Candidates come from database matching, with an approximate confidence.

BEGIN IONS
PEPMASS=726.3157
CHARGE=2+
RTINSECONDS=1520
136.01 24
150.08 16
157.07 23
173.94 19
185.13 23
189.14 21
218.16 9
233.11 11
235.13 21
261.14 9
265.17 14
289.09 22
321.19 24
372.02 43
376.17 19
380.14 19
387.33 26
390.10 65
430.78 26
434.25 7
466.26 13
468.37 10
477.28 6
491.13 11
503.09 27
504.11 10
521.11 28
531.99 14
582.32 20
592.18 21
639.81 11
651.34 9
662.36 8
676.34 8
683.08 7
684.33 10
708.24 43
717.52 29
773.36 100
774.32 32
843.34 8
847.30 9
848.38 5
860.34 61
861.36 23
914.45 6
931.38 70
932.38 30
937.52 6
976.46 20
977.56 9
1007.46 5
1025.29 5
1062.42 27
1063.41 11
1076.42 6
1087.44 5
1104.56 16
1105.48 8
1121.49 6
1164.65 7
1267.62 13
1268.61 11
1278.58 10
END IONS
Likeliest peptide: [+42.0106]-MDTMASPGKDNSR (confidence 99%)
Modified residues: acetylation on the N-terminus
Chemical formula: C56H94N18O23S2
Calculated mass: 1450.6181 Da
Backbone bonds with an ion: 9 of 12
Source protein: Importin subunit alpha (kpna6.L, Q70PC5)
Protein's organism: Xenopus laevis
Residues whose order the peaks leave open: G8-K9, N11-R13
Fragment assignments: y(3) = 376.17 | y(4) = 491.13 | y(6) = 676.34 | y(7) = 773.36 | y(7)++ = 387.33 | y(8) = 860.34 | y(8)++ = 430.78 | y(9) = 931.38 | y(9)++ = 466.26 | y(10) = 1062.42 | y(10)++ = 531.99 | y(11)++ = 582.32 | y(12) = 1278.58 | y(12)++ = 639.81 | b(1) = 173.94 | b(2) = 289.09 | b(3) = 390.10 | b(4) = 521.11 | b(5) = 592.18 | b(10) = 1076.42 | y(1)-H2O = 157.07 | y(8)-NH3 = 843.34 | y(9)-NH3 = 914.45 | b(3)-H2O = 372.02 | b(4)-H2O = 503.09 | a(2) = 261.14 | precursor-H2O++ = 717.52 | b(4)-H2O isotope = 504.11 | y(7) isotope = 774.32 | y(8) isotope = 861.36 | y(9) isotope = 932.38 | y(10) isotope = 1063.41

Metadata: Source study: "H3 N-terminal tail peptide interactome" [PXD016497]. The sample material stems from Xenopus laevis. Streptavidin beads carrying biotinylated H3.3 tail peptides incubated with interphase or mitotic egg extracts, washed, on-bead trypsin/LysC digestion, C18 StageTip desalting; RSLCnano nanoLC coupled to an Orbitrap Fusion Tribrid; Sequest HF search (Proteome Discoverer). The peptides result from digestion with trypsin. Fragment ions were generated by HCD. MS2 resolution: low (0.5 m/z tolerance).